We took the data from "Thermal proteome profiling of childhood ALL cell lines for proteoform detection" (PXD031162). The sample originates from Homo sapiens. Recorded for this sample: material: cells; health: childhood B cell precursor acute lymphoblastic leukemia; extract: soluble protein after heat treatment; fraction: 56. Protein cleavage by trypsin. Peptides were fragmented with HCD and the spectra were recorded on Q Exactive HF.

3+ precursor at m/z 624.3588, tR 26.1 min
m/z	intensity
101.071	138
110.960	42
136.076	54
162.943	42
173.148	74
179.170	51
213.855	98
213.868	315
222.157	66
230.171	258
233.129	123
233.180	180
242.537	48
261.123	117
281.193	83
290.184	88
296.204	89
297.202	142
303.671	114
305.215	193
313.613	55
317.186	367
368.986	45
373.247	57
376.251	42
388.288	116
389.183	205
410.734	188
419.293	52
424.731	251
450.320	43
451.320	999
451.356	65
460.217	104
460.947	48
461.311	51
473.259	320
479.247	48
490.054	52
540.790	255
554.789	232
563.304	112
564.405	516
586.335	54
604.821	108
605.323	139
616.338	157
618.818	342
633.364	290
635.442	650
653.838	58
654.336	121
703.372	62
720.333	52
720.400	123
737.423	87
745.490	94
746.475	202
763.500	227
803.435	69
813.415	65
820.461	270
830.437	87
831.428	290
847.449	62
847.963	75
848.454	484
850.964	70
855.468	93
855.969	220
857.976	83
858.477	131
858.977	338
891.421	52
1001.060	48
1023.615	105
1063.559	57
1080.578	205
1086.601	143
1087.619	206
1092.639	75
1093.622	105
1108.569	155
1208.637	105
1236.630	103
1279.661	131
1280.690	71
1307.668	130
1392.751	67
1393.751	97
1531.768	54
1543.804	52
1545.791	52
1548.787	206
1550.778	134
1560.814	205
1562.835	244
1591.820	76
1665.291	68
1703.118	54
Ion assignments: y1 +K[TMTpro] 451.320, y2 +L 564.405, y3 +A 635.442, y4 +Q 763.500, y6 +PY 1023.615, b1 +[TMTpro]-R 461.311, b3 +GD 633.364, b3 2+ 317.186, b4 +S 720.400, b5 +Q 848.454, b5 2+ 424.731, b6 2+ +P 473.259, b7 +Y 1108.569, b7 2+ 554.789, b8 +Q 1236.630, b8 2+ 618.818, b9 +A 1307.668, b9 2+ 654.336, y4-H2O 745.490, y4-NH3 746.475, y10-H2O 1392.751, b3-NH3 616.338, b4-NH3 703.372, b5-H2O 830.437, b5-NH3 831.428, a5 820.461, a7 1080.578, a8 1208.637, int. PY-CO 233.129, int. PY 261.123, int. QPY 389.183, int. PYQA 460.217, imm(Q) 101.071, imm(Y) 136.076, intact tag 305.215, y10-H2O isotope 1393.751
ID: [TMTpro]-RGDSQPYQALK[TMTpro] (very strong)
Modifications: a TMTpro tag on the N-terminus and a TMTpro tag on K11
Elemental formula: C70[13C]14H137N19[15N]4O24
Precursor mass error: -0.7 ppm
Matched intensity: 55%
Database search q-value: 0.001
Protein: WW domain-containing adapter protein with coiled-coil (WAC, Q9BTA9)
Protein positions: 19-29
Protein's organism: Homo sapiens
Neutral mass: 1870.055 Da
Stretches of unproven order: G2-D3